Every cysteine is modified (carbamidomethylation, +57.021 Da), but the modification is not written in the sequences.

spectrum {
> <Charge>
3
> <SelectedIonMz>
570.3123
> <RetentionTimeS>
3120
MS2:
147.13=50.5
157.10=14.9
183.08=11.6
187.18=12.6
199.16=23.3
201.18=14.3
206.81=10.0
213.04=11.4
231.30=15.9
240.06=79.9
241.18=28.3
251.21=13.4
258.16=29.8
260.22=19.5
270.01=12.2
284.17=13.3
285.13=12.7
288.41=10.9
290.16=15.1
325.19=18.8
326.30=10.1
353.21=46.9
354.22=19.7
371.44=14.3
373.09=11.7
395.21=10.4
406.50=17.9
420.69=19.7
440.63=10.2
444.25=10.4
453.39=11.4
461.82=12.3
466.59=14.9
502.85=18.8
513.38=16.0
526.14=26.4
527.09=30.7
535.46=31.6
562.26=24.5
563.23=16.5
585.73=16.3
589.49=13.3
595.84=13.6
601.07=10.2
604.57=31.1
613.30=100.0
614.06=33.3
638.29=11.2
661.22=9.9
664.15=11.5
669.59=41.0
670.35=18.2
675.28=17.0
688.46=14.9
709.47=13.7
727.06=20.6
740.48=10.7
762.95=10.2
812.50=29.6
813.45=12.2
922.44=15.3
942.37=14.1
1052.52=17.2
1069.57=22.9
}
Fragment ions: 147.13: y1+ | 260.22: y2+ | 562.26: y5+ | 812.50: y7+ | 1069.57: y9+ | 535.46: y9++ | 613.30: y11++ | 669.59: y12++ | 258.16: b2+ | 1052.52: y9-NH3+ | 604.57: y11-H2O++ | 240.06: b2-H2O+ | 353.21: b3-H2O+ | 675.28: y6+ or b12++ | 813.45: y7+ 13C
Likeliest peptide: EQLLGVQ[Deamidated]QHLSNTLK [low, 50%] / EQLLGVQQ[Deamidated]HLSNTLK [low, 45%]
Protein: Cytospin-A (SPECC1L, Q69YQ0)
Residues: 507-521
Organism: Homo sapiens
Measured neutral mass: 1707.915 Da

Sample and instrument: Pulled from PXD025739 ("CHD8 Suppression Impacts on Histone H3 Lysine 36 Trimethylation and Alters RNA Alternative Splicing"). The sample was obtained from Homo sapiens. The study examines how suppression of the autism-associated chromatin remodeler CHD8 affects histone marks and alternative splicing in human iPSC-derived neural progenitors. The mass spectrometry part maps the CHD8 interactome by immunoprecipitating endogenous CHD8 from nuclear extracts with two independent antibodies (N- and C-terminal) against IgG controls, in biological replicates. The peptides result from digestion with trypsin. Spectra from Orbitrap Fusion, fragmentation method HCD. Fragment m/z values are accurate only to about 0.5.